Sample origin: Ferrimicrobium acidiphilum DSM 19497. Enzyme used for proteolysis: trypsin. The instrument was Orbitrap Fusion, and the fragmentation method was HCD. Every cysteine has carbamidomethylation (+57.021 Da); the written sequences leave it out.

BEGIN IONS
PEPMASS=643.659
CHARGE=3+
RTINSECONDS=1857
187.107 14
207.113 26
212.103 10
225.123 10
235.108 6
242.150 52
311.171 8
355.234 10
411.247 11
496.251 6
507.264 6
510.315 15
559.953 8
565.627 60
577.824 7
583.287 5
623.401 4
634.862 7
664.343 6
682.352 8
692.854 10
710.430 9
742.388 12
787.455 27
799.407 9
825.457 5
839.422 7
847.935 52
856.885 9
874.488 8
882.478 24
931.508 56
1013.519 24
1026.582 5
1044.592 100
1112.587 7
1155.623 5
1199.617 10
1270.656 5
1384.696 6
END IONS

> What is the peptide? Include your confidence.
1. AYPNVNASVMGDSLVVHR: 0.99

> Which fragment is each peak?
y3 411.247, y4 510.315, y5 623.401, y6 710.430, y7 825.457, y8 882.478, y9 1013.519, y9^2 507.264, y10 1112.587, y11 1199.617, y12 1270.656, y13 1384.696, y13^2 692.854, y14^2 742.388, y15^2 799.407, y16^2 847.935, y16^3 565.627, b2 235.108, y16-17^2 839.422, a2 207.113, internal PNV 311.171, internal PNVNA 496.251, internal PNVNAS 583.287